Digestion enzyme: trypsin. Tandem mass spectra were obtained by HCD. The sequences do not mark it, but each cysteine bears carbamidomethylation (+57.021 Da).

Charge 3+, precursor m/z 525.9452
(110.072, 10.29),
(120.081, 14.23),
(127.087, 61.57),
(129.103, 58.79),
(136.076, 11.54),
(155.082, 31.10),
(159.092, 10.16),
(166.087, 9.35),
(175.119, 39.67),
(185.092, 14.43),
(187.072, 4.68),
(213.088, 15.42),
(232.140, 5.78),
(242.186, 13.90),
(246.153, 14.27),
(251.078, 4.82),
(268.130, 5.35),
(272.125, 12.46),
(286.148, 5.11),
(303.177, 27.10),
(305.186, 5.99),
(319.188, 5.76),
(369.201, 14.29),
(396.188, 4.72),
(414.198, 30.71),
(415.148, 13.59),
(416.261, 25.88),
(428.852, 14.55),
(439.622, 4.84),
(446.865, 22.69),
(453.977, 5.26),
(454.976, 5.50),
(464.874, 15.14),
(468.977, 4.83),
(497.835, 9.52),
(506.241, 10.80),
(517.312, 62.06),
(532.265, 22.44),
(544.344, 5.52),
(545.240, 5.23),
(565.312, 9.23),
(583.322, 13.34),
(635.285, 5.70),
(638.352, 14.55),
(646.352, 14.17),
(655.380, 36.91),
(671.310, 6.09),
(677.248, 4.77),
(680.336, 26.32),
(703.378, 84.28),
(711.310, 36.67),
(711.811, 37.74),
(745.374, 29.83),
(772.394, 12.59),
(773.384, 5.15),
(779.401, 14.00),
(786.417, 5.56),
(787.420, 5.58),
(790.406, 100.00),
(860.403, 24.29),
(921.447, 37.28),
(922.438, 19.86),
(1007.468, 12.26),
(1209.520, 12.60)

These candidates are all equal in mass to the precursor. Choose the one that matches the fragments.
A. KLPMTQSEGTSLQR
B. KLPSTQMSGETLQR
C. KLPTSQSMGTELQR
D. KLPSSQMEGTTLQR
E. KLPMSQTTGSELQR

KLPSTQMSGETLQR (B). Per candidate, the matched b and y ions number 6 for A, 11 for B, 8 for C, 7 for D and 6 for E.

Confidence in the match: high
Interpreted peaks: 175.119: y(1), 303.177: y(2), 416.261: y(3), 517.312: y(4), 646.352: y(5), 703.378: y(6), 790.406: y(7), 921.447: y(8), 242.186: b(2), 655.380: b(6), 786.417: b(7), 286.148: y(2)-NH3, 772.394: y(7)-H2O, 773.384: y(7)-NH3, 638.352: b(6)-NH3, 319.188: b(6)-H2O++, 414.198: PSTQ internal, 545.240: PSTQM internal, 787.420: b(7) 13C